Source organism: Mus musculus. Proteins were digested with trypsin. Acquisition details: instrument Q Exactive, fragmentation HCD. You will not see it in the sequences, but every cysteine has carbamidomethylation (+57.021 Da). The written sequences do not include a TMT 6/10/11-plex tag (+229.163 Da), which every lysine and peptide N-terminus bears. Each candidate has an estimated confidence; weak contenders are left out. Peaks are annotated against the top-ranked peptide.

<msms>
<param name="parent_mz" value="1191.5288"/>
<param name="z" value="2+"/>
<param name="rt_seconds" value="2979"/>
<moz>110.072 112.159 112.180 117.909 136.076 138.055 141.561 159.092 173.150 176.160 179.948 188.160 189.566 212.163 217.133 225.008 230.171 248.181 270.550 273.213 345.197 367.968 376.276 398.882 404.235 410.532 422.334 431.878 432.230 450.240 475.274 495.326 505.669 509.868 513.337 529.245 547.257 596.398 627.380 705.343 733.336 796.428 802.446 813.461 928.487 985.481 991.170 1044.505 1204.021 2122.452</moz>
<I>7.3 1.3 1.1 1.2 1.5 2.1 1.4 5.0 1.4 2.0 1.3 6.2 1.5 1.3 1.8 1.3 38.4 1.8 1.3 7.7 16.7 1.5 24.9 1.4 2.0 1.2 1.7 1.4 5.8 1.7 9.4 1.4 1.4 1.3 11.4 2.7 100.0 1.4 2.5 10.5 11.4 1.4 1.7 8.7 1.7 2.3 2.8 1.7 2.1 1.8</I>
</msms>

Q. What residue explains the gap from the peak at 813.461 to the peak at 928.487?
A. The interval measures 115.026 and matches aspartate (D), residue mass 115.027.

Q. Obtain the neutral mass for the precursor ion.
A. 2381.043 Da, where the mass equals 2 times (m/z − 1.00728).

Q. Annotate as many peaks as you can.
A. y1 +K (376.276) | y2 +H (513.337) | y3 +N (627.380) | y4 +W (813.461) | y5 +D (928.487) | b1 +D (345.197) | b2 +S (432.230) | b3 +D (547.257) | b4 +W (733.336) | y2-H2O (495.326) | y4-NH3 (796.428) | b3-H2O (529.245) | a2 (404.235) | a4 (705.343) | Imm-H (110.072) | Imm-W (159.092) | tag ion (230.171)

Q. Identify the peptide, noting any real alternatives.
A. DSDWPFCSDDDWNHK - 99%

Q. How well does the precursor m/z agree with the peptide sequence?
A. Theory gives m/z 1191.5285; the error is then +0.2 ppm.